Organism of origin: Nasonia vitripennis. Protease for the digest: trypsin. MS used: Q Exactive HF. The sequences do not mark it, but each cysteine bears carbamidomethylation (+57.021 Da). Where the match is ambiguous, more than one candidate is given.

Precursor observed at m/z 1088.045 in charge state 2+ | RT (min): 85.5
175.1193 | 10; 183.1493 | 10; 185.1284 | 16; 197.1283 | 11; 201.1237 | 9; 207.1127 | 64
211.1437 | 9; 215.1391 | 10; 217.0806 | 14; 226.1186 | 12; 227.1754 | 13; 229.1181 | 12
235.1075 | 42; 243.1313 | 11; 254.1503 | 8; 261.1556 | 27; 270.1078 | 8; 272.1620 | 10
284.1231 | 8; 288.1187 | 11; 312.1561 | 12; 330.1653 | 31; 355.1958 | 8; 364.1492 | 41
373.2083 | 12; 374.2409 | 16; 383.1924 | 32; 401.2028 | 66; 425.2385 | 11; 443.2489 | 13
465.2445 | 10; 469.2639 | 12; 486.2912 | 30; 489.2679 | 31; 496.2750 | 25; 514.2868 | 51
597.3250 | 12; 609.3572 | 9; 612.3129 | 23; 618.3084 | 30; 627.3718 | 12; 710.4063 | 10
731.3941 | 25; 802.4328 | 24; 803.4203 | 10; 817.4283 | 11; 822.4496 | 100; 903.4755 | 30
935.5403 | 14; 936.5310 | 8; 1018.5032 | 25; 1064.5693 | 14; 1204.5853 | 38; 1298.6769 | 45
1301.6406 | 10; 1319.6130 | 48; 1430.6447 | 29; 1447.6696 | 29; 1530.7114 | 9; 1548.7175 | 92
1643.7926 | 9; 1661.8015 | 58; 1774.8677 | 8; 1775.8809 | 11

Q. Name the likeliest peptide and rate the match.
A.
* LASEILTQDWDTALEDINK (prob. 99%)

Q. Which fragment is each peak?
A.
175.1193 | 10 [unknown]; 183.1493 | 10 [unknown]; 185.1284 | 16 [b2]; 197.1283 | 11 [internal LT-H2O]; 201.1237 | 9 [internal DI-CO]; 207.1127 | 64 [unknown]
211.1437 | 9 [unknown]; 215.1391 | 10 [internal LT]; 217.0806 | 14 [internal SE]; 226.1186 | 12 [unknown]; 227.1754 | 13 [internal IL]; 229.1181 | 12 [internal DI]
235.1075 | 42 [unknown]; 243.1313 | 11 [unknown]; 254.1503 | 8 [b3-H2O]; 261.1556 | 27 [y2]; 270.1078 | 8 [internal ASE-H2O]; 272.1620 | 10 [b3]
284.1231 | 8 [unknown]; 288.1187 | 11 [internal ASE]; 312.1561 | 12 [internal SEI-H2O]; 330.1653 | 31 [internal SEI]; 355.1958 | 8 [unknown]; 364.1492 | 41 [unknown]
373.2083 | 12 [a4]; 374.2409 | 16 [y3]; 383.1924 | 32 [b4-H2O]; 401.2028 | 66 [b4]; 425.2385 | 11 [unknown]; 443.2489 | 13 [internal SEIL]
465.2445 | 10 [unknown]; 469.2639 | 12 [unknown]; 486.2912 | 30 [a5]; 489.2679 | 31 [y4]; 496.2750 | 25 [b5-H2O]; 514.2868 | 51 [b5]
597.3250 | 12 [unknown]; 609.3572 | 9 [b6-H2O]; 612.3129 | 23 [unknown]; 618.3084 | 30 [y5]; 627.3718 | 12 [b6]; 710.4063 | 10 [b7-H2O]
731.3941 | 25 [y6]; 802.4328 | 24 [y7]; 803.4203 | 10 [unknown]; 817.4283 | 11 [unknown]; 822.4496 | 100 [unknown]; 903.4755 | 30 [y8]
935.5403 | 14 [unknown]; 936.5310 | 8 [unknown]; 1018.5032 | 25 [y9]; 1064.5693 | 14 [unknown]; 1204.5853 | 38 [y10]; 1298.6769 | 45 [unknown]
1301.6406 | 10 [unknown]; 1319.6130 | 48 [y11]; 1430.6447 | 29 [y12-NH3]; 1447.6696 | 29 [y12]; 1530.7114 | 9 [y13-H2O]; 1548.7175 | 92 [y13]
1643.7926 | 9 [y14-H2O]; 1661.8015 | 58 [y14]; 1774.8677 | 8 [unknown]; 1775.8809 | 11 [unknown]

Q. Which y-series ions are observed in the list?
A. y2, y3, y4, y5, y6, y7, y8, y9, y10, y11, y12, y13 and y14.

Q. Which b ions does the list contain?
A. b2, b3, b4, b5 and b6.